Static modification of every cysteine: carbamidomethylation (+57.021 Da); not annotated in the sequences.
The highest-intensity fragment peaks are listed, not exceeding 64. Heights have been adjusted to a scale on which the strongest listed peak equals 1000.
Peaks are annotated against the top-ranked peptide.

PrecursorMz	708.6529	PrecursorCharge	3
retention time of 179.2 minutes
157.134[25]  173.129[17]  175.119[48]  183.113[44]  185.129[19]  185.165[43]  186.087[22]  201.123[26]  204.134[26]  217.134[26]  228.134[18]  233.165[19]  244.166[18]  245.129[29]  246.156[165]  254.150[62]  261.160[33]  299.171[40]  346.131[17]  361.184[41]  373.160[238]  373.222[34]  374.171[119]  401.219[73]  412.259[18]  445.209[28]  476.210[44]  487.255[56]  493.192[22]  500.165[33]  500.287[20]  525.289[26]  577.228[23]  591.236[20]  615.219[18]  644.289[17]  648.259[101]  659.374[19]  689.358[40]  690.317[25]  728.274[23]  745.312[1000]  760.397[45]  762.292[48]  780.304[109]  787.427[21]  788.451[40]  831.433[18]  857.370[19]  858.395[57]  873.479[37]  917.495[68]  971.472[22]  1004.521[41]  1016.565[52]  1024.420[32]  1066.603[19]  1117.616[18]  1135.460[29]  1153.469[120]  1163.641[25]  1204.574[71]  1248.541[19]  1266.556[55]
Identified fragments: y1 (175.119) | y2 (246.156) | y3 (361.184) | y4 (476.210) | y5 (591.236) | y6 (648.259) | y7 (745.312) | y7++ (373.160) | y8 (858.395) | y9 (971.472) | b4 (493.192) | b7 (780.304) | b9 (1024.420) | b10 (1153.469) | b11 (1266.556) | b7-H2O (762.292) | b10-H2O (1135.460) | b11-H2O (1248.541) | int. PF-CO (217.134) | int. PF (245.129) | int. PFE (374.171) | int. EAPF (445.209) | int. PFEL (487.255) | int. PGDDD (500.165)
Peptide call: FSEESEAPFELIPGDDDAR
Probability: 99%
Cleavages seen: 12 of 18 | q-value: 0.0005 | Observed mass: 2122.937 Da

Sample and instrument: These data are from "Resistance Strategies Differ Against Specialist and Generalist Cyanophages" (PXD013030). Experimental condition: organism: Synechococcus; treatment: cyanophage infection. Proteolysis: trypsin. Fragmentation by HCD; spectra measured on Q Exactive.